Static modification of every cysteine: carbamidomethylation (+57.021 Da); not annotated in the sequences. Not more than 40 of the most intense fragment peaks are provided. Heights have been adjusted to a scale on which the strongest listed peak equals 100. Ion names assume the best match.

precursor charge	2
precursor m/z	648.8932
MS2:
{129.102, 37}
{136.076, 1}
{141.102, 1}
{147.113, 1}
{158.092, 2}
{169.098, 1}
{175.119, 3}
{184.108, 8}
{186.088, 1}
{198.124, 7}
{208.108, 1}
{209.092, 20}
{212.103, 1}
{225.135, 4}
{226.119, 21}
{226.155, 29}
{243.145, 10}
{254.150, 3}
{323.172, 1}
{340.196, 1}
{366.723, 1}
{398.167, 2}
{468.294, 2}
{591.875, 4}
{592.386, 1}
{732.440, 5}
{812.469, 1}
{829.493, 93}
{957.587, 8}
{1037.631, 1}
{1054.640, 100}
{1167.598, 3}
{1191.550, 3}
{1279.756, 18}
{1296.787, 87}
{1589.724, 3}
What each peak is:
y1: 175.12
y6: 732.44
y6²⁺: 366.72
y7: 829.49
y8: 957.59
y9: 1054.64
y10²⁺: 591.88
b2: 243.15
b3: 340.20
b4: 468.29
y1-NH3: 158.09
y7-NH3: 812.47
b2-H2O: 225.14
b2-NH3: 226.12
b3-NH3: 323.17
internal-KP: 226.16
Assignment: NKPKPPIFVTR (99%)
PTMs: none
Monoisotopic mass: 1295.7714 Da
Precursor error: +0.4 ppm
Explained intensity: 59%
Backbone bonds with an ion: 6 of 10

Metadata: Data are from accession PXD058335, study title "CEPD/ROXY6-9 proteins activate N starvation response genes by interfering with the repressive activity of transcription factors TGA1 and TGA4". Taxonomy: Arabidopsis thaliana. Sample conditions: strain: Col-0; material: root; treatment: biotin 150 µM, 1 h; extract: streptavidin pull-down of biotinylated proteins. Proteins were digested with trypsin. Run on Q Exactive HF. Note that fragments of known charge are reported as if singly charged.